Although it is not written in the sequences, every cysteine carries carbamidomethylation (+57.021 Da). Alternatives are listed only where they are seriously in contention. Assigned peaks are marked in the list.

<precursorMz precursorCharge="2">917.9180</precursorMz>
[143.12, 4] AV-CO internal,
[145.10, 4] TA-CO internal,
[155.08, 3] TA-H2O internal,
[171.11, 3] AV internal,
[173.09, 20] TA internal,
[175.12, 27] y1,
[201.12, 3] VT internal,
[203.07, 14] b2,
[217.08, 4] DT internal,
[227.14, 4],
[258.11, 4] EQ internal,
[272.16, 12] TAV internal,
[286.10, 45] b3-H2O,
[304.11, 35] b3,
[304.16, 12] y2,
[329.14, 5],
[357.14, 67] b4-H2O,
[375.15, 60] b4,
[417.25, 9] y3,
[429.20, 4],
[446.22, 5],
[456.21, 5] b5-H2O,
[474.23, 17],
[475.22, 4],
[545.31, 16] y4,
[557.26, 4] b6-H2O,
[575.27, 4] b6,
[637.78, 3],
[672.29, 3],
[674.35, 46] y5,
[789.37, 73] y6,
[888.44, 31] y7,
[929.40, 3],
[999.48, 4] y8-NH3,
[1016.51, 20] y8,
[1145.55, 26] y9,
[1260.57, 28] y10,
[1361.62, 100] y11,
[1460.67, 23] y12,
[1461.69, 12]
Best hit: SDTAVTDEQVN(+0.98)EQLER
How sure: 99%
Other candidates: none close
Modified residues: deamidation on N11 | Elemental formula: C73H119N21O34 | Mass error: -0.8 ppm | Cleavages seen: 14 of 15 | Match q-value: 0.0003 | Protein: Trigger factor (tig, Q1DAT1) | Species: Myxococcus xanthus | Precursor neutral mass: 1833.821 Da

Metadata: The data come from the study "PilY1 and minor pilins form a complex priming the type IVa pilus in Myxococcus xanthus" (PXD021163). Sample: Myxococcus xanthus DK 1622. Digestion enzyme: trypsin. MS/MS acquired on Q Exactive.